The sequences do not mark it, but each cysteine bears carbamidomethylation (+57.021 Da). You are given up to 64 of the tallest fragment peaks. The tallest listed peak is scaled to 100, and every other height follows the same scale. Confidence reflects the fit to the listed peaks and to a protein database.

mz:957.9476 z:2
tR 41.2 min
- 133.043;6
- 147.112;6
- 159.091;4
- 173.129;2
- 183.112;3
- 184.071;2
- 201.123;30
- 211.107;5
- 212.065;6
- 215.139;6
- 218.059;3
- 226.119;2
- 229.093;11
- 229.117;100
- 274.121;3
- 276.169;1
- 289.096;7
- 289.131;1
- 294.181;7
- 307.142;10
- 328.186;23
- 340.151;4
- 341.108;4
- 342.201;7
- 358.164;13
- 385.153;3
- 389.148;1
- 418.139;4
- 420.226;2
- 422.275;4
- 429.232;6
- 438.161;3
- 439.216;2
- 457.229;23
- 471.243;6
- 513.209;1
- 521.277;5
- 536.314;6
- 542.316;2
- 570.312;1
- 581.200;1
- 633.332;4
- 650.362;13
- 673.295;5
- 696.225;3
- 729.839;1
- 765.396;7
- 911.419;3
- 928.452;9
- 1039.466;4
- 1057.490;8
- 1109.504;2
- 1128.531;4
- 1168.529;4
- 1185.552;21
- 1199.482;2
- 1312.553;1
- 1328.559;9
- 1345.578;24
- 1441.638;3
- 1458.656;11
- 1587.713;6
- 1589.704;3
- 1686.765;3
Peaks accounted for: 133.04 Imm-C(cam) | 147.11 y1 | 201.12 a2 | 211.11 b2-H2O | 218.06 int(CG) | 229.09 int(NN) | 229.12 b2 | 274.12 int(IC) | 276.17 y2-H2O | 289.10 int(CGA) | 294.18 y2 | 328.19 b3 | 342.20 int(VEI) | 418.14 int(CGAE) | 422.28 y3 | 429.23 a4 | 439.22 b4-H2O | 457.23 b4 | 471.24 int(EVEI) | 536.31 y4 | 542.32 a5 | 570.31 b5 | 633.33 y5-NH3 | 650.36 y5 | 673.30 y11++ | 729.84 y12++ | 765.40 y6 | 911.42 y7-NH3 | 928.45 y7 | 1057.49 y8 | 1128.53 y9 | 1168.53 y10-NH3 | 1185.55 y10 | 1328.56 y11-NH3 | 1345.58 y11 | 1441.64 y12-NH3 | 1458.66 y12 | 1587.71 y13 | 1686.77 y14
Best candidate: VEVEICGAEYDNNKFK [99%]
Elemental formula: C83H127N21O29S
Calculated monoisotopic mass: 1913.8829 Da
Bond coverage: 14 of 15
Residues the ladder does not order: V1-E2

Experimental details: The analysed material came from Homo sapiens. Experimental condition: clinical group: rheumatoid arthritis; material: CD8+ T cells; treatment: tocilizumab; time: 4 months; method: LC-MS/MS Q Exactive. Acquired with HCD fragmentation.